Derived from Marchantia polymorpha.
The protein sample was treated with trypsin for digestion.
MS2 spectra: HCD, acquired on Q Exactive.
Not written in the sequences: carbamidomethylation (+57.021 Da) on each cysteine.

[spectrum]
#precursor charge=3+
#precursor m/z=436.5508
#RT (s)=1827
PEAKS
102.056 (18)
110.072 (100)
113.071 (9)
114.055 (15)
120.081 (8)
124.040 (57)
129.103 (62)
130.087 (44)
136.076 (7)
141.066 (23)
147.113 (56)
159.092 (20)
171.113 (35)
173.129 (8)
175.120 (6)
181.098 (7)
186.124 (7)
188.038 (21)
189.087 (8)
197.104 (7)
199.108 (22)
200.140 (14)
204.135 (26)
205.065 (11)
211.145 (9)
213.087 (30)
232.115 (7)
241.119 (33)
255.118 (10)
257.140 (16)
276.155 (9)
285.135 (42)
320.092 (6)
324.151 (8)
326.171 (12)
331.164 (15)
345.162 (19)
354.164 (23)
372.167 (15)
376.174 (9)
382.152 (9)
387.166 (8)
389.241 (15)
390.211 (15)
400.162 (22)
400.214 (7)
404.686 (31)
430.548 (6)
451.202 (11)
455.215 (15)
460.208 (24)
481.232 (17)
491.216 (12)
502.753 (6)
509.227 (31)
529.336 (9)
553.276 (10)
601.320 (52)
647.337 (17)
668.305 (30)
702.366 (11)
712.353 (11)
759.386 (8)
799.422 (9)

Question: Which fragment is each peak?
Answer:
  147.113 y1 +K
  276.155 y2 +E
  389.241 y3 +I
  601.320 y5 +PD
  702.366 y6 +T
  799.422 y7 +P
  400.214 y7++
  285.135 b2 +HF
  372.167 b3 +S
  509.227 b4 +H
  255.118 b4++
  354.164 b6++ +PT
  460.208 b8++ +PD
  129.103 y1-H2O
  130.087 y1-NH3
  491.216 b4-H2O
  345.162 b6-H2O++
  451.202 b8-H2O++
  257.140 a2
  481.232 a4
  430.548 prec-H2O+++
  171.113 internal-PT-CO
  181.098 internal-PT-H2O
  199.108 internal-PT
  213.087 internal-PD
  326.171 internal-PDI
  455.215 internal-PDIE
  102.056 imm. E
  110.072 imm. H
  120.081 imm. F

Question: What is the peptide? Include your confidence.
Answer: HFSHPTPDIEK (prob. 99%)

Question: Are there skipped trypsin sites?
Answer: It has none.

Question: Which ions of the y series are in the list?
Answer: y1, y2, y3, y5, y6 and y7.